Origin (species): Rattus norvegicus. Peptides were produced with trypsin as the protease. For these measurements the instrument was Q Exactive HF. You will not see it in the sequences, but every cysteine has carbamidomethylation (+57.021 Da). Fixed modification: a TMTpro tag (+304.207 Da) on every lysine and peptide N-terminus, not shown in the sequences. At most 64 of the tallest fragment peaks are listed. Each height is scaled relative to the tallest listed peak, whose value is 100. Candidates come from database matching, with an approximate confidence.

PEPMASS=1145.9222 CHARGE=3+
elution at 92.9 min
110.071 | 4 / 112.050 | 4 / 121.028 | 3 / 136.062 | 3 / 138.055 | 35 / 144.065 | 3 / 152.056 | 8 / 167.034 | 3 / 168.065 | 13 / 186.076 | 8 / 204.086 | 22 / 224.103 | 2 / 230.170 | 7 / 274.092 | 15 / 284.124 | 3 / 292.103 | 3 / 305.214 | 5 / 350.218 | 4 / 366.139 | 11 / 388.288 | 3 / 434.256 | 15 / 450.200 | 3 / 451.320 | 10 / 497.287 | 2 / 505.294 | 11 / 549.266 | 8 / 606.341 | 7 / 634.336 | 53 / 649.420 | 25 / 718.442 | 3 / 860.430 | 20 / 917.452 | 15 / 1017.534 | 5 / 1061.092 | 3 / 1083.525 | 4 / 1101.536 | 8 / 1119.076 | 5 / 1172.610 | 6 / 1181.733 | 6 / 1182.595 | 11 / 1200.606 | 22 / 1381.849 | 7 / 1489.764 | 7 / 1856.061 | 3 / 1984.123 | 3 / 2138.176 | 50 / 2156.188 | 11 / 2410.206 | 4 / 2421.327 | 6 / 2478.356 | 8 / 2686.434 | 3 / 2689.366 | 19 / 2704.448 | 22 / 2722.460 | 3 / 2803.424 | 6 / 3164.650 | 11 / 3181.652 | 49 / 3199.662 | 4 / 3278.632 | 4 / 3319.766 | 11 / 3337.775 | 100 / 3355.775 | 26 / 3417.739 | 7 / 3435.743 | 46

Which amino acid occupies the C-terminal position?
Lysine [K].

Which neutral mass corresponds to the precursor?
Result 3434.745 Da; calc: (m/z − 1.00728) × 3.

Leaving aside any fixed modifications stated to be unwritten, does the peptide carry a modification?
Yes, list phosphorylation on S24.

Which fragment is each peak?
- y1 +K, 451.320
- y3 +PT, 649.420
- b1 +E, 434.256
- b2 +A, 505.294
- b3 +E, 634.336
- b5 +PE, 860.430
- b6 +G, 917.452
- b8 +PS, 1101.536
- b9 +V, 1200.606
- b21, 2410.206
- y4-H3PO4, 718.442
- y8-H3PO4, 1181.733
- y10-H3PO4, 1381.849
- y18-H3PO4, 2138.176
- y21-H3PO4, 2421.327
- y22-H3PO4, 2478.356
- y24-H3PO4, 2704.448
- b8-H2O, 1083.525
- b9-H2O, 1182.595
- b24-H3PO4, 2689.366
- a3, 606.341
- a9, 1172.610
- p, 3435.743
- int(PEG), 284.124
- intact tag, 305.214

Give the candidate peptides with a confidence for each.
EAEPEGPSVPGEGSTVESLPRPLS[Phospho]PTK (prob. 0.99)

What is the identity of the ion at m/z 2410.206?
Identity of m/z 2410.206: b21 - the first 21 residues (EAEPEGPSVPGEGSTVESLPR), charge 1+.

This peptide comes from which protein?
Protein phosphatase 1, regulatory subunit 13B (Ppp1r13b, A0ABK0LM46), residues 744 to 770.

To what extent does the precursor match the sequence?
The error is -0.6 ppm, given a calculated m/z of 1145.9229.

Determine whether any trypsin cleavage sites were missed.
None.